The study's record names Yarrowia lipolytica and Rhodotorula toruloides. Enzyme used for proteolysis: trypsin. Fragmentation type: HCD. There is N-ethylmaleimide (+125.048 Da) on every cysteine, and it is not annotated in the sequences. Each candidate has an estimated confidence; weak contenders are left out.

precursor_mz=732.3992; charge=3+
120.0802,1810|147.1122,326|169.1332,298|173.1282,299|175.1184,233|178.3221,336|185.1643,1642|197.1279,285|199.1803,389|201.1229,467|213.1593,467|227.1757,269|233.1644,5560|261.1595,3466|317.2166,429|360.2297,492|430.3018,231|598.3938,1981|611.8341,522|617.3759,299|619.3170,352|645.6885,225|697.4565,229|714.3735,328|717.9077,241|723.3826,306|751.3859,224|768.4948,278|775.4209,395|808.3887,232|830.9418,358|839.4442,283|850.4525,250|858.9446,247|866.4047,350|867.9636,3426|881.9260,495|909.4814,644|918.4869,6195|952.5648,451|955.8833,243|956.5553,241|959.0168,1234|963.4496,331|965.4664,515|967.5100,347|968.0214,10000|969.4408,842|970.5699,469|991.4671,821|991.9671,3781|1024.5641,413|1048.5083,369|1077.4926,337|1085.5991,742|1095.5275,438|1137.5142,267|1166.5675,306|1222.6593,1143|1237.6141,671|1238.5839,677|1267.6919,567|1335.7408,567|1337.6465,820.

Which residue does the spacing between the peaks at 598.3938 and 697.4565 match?
The gap comes to 99.0627. The residue that fits is valine (V), residue mass 99.0684.

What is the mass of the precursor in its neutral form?
Computed: 2194.176 Da. Method: (m/z − 1.00728) × 3.

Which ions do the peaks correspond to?
147.1122	y1
317.2166	y3
430.3018	y4
598.3938	y6
697.4565	y7
768.4948	y8
970.5699	y9
1085.5991	y10
1222.6593	y11
611.8341	y11^2+
1335.7408	y12
717.9077	y13^2+
775.4209	y14^2+
839.4442	y15^2+
867.9636	y16^2+
918.4869	y17^2+
968.0214	y18^2+
1024.5641	y19^2+
261.1595	b2
360.2297	b3
830.9418	y15-NH3^2+
858.9446	y16-H2O^2+
909.4814	y17-H2O^2+
959.0168	y18-H2O^2+
233.1644	a2
169.1332	internal VP-CO
173.1282	internal VT-CO
185.1643	internal IV-CO
197.1279	internal VP
201.1229	internal VT
213.1593	internal IV
120.0802	imm F

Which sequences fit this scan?
FIVTGQDVIHDW(ox)AVPALGLK
Conf.: 90%

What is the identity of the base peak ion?
Peak m/z 968.0214 -> y18^2+: the last 18 residues (VTGQDVIHDWAVPALGLK), charge 2+.

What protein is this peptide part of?
Cytochrome c oxidase subunit 2 (FGENESH: predicted gene_4.2, A0A0K3CCV0, Rhodotorula toruloides), residues 141 to 160.